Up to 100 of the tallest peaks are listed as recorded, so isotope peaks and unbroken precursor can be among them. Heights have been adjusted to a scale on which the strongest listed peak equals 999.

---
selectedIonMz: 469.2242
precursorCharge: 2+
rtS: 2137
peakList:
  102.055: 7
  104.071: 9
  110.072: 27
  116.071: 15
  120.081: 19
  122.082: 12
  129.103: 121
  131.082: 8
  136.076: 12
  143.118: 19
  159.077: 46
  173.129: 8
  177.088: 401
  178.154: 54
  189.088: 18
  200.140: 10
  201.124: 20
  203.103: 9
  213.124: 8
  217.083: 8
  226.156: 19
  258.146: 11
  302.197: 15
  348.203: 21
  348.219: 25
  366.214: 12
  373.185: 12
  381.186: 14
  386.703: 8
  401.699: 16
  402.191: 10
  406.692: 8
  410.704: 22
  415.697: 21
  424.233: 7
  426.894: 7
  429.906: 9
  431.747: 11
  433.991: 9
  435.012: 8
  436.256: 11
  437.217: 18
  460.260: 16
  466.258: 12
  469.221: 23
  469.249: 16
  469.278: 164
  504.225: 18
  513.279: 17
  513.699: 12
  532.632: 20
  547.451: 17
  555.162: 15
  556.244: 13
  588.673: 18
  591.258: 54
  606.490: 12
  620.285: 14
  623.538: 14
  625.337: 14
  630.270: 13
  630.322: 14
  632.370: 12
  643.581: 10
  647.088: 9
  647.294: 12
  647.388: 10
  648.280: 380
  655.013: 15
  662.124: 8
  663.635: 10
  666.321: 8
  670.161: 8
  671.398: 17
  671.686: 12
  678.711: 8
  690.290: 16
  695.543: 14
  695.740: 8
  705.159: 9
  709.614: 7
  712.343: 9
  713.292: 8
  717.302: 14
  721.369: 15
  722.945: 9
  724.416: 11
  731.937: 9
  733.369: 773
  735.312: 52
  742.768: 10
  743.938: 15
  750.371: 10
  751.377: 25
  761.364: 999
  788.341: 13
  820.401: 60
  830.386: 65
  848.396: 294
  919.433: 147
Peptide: SERMSGLSA (very high)
Formula: C36H64N12O15S | Calculated monoisotopic mass: 936.4335 Da | Mass error: +0.4 ppm | Protein match: Genetic suppressor element 1 (GSE1, Q14687) | Location: 320-328 | Organism: Homo sapiens | Measured neutral mass: 936.434 Da | Order not fixed by the main ion series: S1-E2
Peak annotations: E immonium = 102.055 | y2-H2O = 159.077 | internal LS-CO = 173.129 | y2 = 177.088 | a2 = 189.088 | internal LS = 201.124 | b2 = 217.083 | internal SGL = 258.146 | b3 = 373.185 | b7++ = 381.186 | b8-H2O++ = 415.697 | b4 = 504.225 | b5 = 591.258 | a6 = 620.285 | b6-H2O = 630.270 | b6 = 648.280 | y7 = 721.369 | a7 = 733.369 | b7 = 761.364 | a8 = 820.401 | b8-H2O = 830.386 | b8 = 848.396

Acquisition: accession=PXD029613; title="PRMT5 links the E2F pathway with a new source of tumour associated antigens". The biological material was derived from Homo sapiens. Measurement was carried out with no protease digestion. Acquisition instrument: Orbitrap Fusion Lumos.